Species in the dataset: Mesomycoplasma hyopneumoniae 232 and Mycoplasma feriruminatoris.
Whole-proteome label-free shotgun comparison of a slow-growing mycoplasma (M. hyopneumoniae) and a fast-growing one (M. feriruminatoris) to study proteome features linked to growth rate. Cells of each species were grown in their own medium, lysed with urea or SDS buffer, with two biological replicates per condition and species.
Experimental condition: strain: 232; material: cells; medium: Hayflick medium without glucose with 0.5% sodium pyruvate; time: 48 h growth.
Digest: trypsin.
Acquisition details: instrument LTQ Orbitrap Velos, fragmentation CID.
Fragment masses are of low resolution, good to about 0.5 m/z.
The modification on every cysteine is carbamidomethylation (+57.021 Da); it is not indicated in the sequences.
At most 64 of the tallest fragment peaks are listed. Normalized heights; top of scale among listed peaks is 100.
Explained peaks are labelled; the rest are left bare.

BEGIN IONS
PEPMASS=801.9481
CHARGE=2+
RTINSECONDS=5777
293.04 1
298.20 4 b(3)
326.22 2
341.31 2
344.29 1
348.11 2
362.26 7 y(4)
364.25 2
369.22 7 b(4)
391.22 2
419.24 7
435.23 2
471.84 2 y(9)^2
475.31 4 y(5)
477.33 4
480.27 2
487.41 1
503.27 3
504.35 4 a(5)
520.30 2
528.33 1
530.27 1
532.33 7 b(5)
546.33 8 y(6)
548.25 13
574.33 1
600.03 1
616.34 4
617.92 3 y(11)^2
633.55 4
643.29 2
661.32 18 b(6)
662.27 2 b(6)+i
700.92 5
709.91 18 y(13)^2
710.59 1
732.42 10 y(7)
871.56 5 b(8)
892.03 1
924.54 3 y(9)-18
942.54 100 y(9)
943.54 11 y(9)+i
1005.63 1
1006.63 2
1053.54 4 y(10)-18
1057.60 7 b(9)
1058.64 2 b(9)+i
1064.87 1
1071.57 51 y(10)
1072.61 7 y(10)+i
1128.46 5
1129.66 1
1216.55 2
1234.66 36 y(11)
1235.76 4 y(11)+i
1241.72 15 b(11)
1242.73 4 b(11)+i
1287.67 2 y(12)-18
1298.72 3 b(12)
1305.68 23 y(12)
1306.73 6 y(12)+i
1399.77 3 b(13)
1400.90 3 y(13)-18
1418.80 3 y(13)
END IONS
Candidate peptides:
  AIIAYEPIWAIGTGK [0.99]
Modifications: none
Calculated monoisotopic mass: 1601.8817 Da
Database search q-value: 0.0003